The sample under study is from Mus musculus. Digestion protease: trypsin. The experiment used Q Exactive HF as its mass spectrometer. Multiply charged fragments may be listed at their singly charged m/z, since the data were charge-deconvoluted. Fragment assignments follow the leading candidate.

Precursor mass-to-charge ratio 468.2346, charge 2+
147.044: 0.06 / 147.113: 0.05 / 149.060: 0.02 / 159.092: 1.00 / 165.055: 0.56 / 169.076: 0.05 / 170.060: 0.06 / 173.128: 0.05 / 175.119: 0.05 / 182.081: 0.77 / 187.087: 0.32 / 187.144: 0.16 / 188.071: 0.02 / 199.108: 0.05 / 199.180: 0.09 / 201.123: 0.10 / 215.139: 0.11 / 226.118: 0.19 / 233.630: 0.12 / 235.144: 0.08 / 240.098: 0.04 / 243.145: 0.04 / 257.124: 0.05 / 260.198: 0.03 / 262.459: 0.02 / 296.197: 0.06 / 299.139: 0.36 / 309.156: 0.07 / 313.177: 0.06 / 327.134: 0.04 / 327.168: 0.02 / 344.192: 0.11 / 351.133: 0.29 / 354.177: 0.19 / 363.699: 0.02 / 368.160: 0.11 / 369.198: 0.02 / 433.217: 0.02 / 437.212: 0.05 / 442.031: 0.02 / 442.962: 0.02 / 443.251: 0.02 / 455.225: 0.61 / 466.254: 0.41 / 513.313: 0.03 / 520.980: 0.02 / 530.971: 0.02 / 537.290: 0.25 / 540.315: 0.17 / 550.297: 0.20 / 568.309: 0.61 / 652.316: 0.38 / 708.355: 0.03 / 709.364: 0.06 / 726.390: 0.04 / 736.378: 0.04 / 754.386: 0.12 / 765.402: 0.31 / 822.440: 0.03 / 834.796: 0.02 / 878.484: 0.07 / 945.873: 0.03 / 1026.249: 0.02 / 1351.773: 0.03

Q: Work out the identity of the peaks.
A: {"y1 +Y": 182.081, "y2 +W": 368.160, "b2 +TP": 199.108, "b3 +Q": 327.168, "b4 +Q": 455.225, "b5 +L": 568.309, "b6 +W": 754.386, "b3-18": 309.156, "b4-18": 437.212, "b5-18": 550.297, "b6-18": 736.378, "a5": 540.315, "a6": 726.390, "PQ internal": 226.118, "QQ internal": 257.124, "PQQ internal": 354.177, "W immonium": 159.092}

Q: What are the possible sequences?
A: TPQQLWY
Certainty: 0.98
Close rivals: nothing close

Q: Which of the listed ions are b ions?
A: b2, b3, b4, b5 and b6.